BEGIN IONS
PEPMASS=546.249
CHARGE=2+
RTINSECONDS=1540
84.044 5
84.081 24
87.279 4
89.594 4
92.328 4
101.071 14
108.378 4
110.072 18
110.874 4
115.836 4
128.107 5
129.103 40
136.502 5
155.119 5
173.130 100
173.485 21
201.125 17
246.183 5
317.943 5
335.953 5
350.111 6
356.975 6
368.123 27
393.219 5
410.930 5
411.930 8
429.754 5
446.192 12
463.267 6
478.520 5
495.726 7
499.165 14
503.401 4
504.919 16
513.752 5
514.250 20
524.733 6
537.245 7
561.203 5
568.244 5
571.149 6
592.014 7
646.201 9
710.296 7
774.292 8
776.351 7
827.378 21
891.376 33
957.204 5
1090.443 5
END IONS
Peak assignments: {"246.18": "y2+", "393.22": "y3+", "776.35": "y6+", "891.38": "y7+", "446.19": "y7++", "495.73": "y8++", "201.13": "b2+", "568.24": "b5+", "827.38": "y7-CH4SO+", "173.13": "a2+", "514.25": "prec-CH4SO++", "537.25": "prec-H2O++", "368.12": "int DDH", "499.17": "int DDHM", "84.08": "immonium K-NH3", "110.07": "immonium H"}
Top candidate: TVDDHMM(ox)KV
ID confidence: probable
Close rivals: TVDDHM(ox)MKV, outside chance
The fragments leave the site open.
Modified residues: oxidation on M7
Calculated monoisotopic mass: 1090.4787 Da
Intensity explained: 56%
Backbone bonds with an ion: 6 of 8
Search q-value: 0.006
From protein: DBIRD complex subunit ZNF326 (ZNF326, Q5BKZ1)
Taxon: Homo sapiens
Measured neutral mass: 1090.483 Da
Order taken from the database: D4-H5, K8-V9

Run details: Sampled organism(s): Homo sapiens. Experimental condition: run type: fraction series; strain: SK-N-MC expressing HLA-A*02:01; material: cells; health: Ewing sarcoma; treatment: interferon gamma; dose: 100 IU/mL; time: 24 h; extract: HLA class I peptides (bb7.2 immunoprecipitation); fraction: 5. Note that the peptides were measured with no protease digestion. Peptides were fragmented with HCD and the spectra were recorded on Orbitrap Fusion.